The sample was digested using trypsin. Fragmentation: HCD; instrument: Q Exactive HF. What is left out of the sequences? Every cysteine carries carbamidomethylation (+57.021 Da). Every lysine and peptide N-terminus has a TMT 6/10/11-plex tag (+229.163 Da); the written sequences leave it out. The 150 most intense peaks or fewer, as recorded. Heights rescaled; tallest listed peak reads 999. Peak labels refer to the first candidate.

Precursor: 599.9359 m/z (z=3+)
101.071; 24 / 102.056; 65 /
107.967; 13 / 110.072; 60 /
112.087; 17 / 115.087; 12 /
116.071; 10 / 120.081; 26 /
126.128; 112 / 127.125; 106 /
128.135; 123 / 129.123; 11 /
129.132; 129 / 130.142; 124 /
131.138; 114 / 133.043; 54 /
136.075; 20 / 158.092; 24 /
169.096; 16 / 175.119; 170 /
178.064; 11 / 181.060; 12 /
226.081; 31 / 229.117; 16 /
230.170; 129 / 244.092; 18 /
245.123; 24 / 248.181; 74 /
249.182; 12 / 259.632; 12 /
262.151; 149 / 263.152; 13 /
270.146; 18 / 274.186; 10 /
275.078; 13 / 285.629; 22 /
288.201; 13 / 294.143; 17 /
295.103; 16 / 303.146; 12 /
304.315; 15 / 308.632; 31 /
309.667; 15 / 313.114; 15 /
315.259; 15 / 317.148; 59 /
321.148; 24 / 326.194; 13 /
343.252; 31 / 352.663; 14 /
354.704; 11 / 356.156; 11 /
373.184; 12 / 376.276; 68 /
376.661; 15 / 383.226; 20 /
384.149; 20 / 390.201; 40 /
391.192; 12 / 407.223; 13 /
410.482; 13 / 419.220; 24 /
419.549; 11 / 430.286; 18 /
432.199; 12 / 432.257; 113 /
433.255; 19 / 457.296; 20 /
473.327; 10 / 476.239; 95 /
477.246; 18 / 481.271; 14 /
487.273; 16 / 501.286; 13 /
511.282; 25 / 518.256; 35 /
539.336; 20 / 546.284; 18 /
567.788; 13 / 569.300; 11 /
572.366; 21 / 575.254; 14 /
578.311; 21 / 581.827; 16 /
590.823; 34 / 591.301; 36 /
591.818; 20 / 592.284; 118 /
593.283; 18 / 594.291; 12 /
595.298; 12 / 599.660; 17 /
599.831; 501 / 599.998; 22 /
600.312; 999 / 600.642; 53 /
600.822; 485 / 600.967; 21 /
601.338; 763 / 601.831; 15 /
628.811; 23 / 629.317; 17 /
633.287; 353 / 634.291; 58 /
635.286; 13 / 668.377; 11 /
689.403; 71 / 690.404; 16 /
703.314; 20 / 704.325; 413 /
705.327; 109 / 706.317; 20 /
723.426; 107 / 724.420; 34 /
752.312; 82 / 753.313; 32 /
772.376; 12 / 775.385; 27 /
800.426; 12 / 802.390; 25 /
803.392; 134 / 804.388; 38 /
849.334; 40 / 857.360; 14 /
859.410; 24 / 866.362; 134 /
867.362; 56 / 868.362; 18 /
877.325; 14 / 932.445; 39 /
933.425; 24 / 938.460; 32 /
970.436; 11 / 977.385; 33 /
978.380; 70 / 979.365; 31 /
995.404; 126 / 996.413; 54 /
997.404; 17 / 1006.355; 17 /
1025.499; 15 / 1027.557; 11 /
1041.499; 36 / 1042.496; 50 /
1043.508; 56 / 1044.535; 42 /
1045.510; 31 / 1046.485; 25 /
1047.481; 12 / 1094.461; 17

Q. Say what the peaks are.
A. 704.325 [b4] | 633.287 [b3] | 175.119 [y1] | 262.151 [y2] | 803.392 [b5] | 866.362 [y7] | 129.132 [reporter ion] | 230.170 [tag ion] | 995.404 [y8] | 130.142 [reporter ion] | 128.135 [reporter ion] | 592.284 [y5] | 131.138 [reporter ion] | 432.257 [y4] | 126.128 [reporter ion] | 705.327 [b4 isotope] | 127.125 [reporter ion] | 752.312 [y6] | 978.380 [y8-NH3] | 102.056 [immonium E] | 634.291 [b3 isotope] | 867.362 [y7 isotope] | 996.413 [y8 isotope] | 133.043 [immonium C(cam)] | 390.201 [b1] | 849.334 [y7-NH3] | 804.388 [b5 isotope] | 518.256 [b2] | 977.385 [y8-H2O] | 753.313 [y6 isotope] | 1046.485 [b7] | 158.092 [y1-NH3] | 101.071 [immonium Q] | 245.123 [y2-NH3] | 868.362 [y7 2nd isotope] | 593.283 [y5 isotope] | 244.092 [internal-QD] | 112.087 [immonium R-NH3] | 229.117 [internal-VE] | 376.661 [y6++] | 263.152 [y2 isotope] | 1047.481 [b7 isotope] | 594.291 [y5 2nd isotope]

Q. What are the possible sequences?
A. CQDAVENCCGISR
How sure: high